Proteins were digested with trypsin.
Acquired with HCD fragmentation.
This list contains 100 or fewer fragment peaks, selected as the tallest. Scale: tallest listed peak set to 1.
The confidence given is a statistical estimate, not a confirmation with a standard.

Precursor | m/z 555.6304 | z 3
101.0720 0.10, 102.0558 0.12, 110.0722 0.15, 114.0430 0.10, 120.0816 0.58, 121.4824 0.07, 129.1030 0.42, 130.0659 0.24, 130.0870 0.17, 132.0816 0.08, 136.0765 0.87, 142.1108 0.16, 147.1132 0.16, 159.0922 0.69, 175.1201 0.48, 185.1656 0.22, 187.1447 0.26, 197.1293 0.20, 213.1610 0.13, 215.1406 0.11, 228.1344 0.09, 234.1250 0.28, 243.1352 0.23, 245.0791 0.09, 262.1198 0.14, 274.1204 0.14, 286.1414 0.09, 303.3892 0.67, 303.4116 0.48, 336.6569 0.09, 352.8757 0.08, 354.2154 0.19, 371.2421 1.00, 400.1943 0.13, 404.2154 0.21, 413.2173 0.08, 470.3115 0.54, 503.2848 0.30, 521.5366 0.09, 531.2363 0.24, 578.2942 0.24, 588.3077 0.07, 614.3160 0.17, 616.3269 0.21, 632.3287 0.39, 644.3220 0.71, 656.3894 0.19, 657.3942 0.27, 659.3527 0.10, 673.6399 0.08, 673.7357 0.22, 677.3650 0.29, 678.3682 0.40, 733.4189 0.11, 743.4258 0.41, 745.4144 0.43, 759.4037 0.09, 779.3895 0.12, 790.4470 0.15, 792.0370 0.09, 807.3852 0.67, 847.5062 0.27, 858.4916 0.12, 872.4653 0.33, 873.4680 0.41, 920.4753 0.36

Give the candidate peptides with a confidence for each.
* RNEMIYLLEVGAEK - almost certain

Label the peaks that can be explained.
Imm-Y 136.0765; b5 644.3220; b6 807.3852; y7 745.4144; y1-H2O 129.1030; y6 632.3287; b7 920.4753; y5 503.2848; b4 531.2363; y2-NH3^2 130.0659; y4 404.2154; a5 616.3269; y6-H2O 614.3160; y1-NH3 130.0870; y1 147.1132; b3 400.1943; y8 858.4916; Imm-E 102.0558; a6 779.3895; VGA internal 228.1344; EVG internal 286.1414
Probable second peptide in the scan: KTYGQVLESWVPVR, 3+, precursor 554.64. Ions: y1 175.1201; y3 371.2421; y4 470.3115; b5 578.2942; y5 656.3894; b6 677.3650; y6 743.4258; b7 790.4470; y7 872.4653